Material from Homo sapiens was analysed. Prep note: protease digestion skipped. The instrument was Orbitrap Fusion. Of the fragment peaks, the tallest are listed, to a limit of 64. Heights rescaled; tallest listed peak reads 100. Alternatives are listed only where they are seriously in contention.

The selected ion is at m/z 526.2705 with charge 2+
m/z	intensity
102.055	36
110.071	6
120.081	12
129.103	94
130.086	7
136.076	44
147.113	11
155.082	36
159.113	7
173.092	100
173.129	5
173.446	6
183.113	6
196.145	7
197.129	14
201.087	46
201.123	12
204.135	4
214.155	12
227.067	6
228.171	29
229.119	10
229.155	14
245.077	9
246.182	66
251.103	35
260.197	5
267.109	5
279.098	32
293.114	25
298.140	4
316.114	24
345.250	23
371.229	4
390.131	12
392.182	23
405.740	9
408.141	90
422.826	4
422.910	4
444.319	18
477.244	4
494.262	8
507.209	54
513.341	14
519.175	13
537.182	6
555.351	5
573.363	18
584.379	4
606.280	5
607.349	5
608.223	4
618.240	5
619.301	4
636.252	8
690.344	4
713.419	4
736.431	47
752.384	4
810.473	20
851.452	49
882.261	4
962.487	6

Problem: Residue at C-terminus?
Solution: The residue is valine (V).

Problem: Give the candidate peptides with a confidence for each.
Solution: AEDYEVVKV 99%

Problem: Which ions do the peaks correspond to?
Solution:
102.055 → imm E
136.076 → imm Y
173.092 → a2+
201.087 → b2+
228.171 → y2-H2O+
229.155 → y2-NH3+
246.182 → y2+
316.114 → b3+
345.250 → y3+
390.131 → EDY-H2O internal
392.182 → YEV internal
408.141 → EDY internal
444.319 → y4+
507.209 → DYEV internal
537.182 → EDYE internal
555.351 → y5-H2O+
573.363 → y5+
608.223 → b5+
736.431 → y6+
851.452 → y7+
962.487 → y8-H2O+

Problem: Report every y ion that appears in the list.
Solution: y2, y3, y4, y5, y6 and y7.